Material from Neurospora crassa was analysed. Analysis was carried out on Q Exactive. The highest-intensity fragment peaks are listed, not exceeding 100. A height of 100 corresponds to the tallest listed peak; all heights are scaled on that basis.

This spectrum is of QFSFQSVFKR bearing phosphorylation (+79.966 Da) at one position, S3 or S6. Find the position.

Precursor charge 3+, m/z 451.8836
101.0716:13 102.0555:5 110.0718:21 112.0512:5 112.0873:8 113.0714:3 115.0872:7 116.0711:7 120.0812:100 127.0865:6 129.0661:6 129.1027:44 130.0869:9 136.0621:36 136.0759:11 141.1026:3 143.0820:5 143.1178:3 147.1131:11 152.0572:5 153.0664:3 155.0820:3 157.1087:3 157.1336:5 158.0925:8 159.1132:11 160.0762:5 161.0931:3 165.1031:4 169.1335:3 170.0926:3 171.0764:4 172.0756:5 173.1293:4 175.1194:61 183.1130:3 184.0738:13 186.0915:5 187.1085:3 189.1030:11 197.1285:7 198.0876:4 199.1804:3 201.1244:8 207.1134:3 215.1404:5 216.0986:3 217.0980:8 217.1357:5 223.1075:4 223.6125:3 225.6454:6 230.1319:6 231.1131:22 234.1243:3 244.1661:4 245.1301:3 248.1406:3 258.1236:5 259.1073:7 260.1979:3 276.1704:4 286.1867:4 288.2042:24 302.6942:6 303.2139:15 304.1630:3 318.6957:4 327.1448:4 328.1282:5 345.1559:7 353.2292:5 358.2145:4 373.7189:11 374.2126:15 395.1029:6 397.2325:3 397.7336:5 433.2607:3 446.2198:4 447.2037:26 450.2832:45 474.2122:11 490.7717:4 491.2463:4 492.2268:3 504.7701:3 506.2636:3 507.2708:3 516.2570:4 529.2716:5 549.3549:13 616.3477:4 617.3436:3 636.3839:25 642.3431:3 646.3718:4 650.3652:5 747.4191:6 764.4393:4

There is a fit between y5^2 at 318.6957, y5 at 636.3839 and y6 at 764.4393 and S3, and none between y5^2 at 318.6957, y5 at 636.3839 and y6 at 764.4393 and S6. The modification sits at S3, so the peptide is QFS[Phospho]FQSVFKR.

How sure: firm, 99%
Identified fragments: 175.1194 is y1 | 303.2139 is y2 | 450.2832 is y3 | 225.6454 is y3^2 | 549.3549 is y4 | 636.3839 is y5 | 318.6957 is y5^2 | 764.4393 is y6 | 157.1087 is y1-18 | 158.0925 is y1-17 | 286.1867 is y2-17 | 433.2607 is y3-17 | 747.4191 is y6-17 | 373.7189 is y6-18^2 | 374.2126 is y6-17^2 | 490.7717 is y8-98^2 | 258.1236 is b2-18 | 259.1073 is b2-17 | 345.1559 is b3-98 | 492.2268 is b4-98 | 101.0716 is a1 | 248.1406 is a2 | 159.1132 is SV-28 internal | 187.1085 is SV internal | 198.0876 is QS-18 internal | 216.0986 is QS internal | 276.1704 is FK internal | 112.0873 is R-17 immonium | 120.0812 is F immonium